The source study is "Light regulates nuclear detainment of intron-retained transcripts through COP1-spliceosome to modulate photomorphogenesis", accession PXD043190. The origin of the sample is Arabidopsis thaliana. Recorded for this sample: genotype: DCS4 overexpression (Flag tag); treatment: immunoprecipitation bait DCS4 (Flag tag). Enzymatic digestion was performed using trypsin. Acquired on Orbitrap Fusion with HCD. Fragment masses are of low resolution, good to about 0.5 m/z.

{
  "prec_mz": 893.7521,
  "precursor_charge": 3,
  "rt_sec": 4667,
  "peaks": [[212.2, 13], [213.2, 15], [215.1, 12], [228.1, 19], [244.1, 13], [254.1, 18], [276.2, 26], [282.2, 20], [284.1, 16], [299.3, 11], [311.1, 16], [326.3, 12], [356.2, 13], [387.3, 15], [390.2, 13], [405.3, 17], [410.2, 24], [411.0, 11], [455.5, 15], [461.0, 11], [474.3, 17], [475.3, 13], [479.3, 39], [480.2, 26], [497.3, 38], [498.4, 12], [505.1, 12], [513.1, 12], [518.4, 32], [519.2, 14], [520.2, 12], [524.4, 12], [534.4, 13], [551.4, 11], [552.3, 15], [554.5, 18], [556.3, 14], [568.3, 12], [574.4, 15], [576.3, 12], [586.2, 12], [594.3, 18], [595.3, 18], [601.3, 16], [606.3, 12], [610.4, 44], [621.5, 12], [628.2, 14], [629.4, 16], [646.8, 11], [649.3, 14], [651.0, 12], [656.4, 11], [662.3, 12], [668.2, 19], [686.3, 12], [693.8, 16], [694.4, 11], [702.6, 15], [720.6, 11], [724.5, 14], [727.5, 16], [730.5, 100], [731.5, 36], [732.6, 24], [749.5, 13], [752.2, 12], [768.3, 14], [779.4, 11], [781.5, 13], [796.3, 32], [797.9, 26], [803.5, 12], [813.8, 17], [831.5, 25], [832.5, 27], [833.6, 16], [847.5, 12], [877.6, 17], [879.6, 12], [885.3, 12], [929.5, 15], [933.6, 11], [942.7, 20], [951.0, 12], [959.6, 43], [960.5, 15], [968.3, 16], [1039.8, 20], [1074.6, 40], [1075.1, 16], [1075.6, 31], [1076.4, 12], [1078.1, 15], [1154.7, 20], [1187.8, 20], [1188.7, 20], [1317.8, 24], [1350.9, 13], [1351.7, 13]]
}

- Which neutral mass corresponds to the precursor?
  It is 2678.234 Da, since (m/z − 1.00728) × 3 gives that value.

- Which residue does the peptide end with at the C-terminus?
  Arginine (R)

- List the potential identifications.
  (-17.03)-QAVQSMVQQAM(+15.99)QYIDQTPDIETR
Assignment confidence: very strong, 99%
Other contenders: -

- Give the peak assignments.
  y6 730.5
b6-H2O 610.4
y8 959.6
y9 1074.6
b5-H2O 479.3
b5 497.3
y6 isotope 731.5
y4 518.4
y2 276.2
y7 831.5
b4 410.2
y10 1187.8
b3 282.2
y3 405.3
b11 2+ 601.3
b7 727.5
y8 isotope 960.5
y4 isotope 519.2
b5 isotope 498.4
b14 2+ 803.5

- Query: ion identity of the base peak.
  The peak at m/z 730.5 is assigned to y6, which represents the last 6 residues (PDIETR), charge 1+.

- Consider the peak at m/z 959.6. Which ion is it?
  The peak at m/z 959.6 is assigned to y8, which represents the last 8 residues (QTPDIETR), charge 1+.

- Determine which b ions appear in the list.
  b3, b4, b5, b7, b11 and b14.